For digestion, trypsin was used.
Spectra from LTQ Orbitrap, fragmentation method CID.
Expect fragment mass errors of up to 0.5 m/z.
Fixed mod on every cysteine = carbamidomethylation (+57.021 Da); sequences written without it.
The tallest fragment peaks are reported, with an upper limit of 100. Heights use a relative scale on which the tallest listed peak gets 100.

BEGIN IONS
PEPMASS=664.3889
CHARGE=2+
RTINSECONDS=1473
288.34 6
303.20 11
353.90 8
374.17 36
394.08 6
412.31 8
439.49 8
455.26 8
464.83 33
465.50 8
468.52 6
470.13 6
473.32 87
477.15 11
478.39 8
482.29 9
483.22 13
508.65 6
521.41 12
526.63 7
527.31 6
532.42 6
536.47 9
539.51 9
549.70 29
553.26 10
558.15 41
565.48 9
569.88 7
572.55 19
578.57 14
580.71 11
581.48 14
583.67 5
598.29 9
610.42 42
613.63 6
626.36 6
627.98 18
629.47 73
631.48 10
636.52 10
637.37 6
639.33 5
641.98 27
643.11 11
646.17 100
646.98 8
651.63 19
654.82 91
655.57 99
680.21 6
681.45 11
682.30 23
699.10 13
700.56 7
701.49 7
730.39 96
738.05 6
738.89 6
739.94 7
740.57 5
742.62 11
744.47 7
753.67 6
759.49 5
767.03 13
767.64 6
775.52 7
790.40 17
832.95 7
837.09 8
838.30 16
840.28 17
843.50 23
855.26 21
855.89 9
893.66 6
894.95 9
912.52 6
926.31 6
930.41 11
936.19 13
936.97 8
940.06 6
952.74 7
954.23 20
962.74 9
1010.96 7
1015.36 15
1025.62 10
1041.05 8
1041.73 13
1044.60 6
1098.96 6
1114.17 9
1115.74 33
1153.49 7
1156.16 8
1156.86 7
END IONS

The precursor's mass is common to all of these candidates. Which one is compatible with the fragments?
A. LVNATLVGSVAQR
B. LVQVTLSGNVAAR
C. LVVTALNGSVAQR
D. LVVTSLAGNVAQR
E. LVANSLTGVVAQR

E, peptide LVANSLTGVVAQR. For the b and y ions, the match counts are 11 for A, 6 for B, 10 for C, 11 for D and 18 for E.

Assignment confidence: 0.99
Peak annotations:
mz,ion
303.20,y2
374.17,y3
455.26,y4-H2O
473.32,y4
558.15,y11++
572.55,y5
598.29,b6
629.47,y6
655.57,parent-H2O++
681.45,b7-H2O
682.30,b7-NH3
730.39,y7
843.50,y8
912.52,y9-H2O
930.41,y9
1025.62,b11
1044.60,y10
1115.74,y11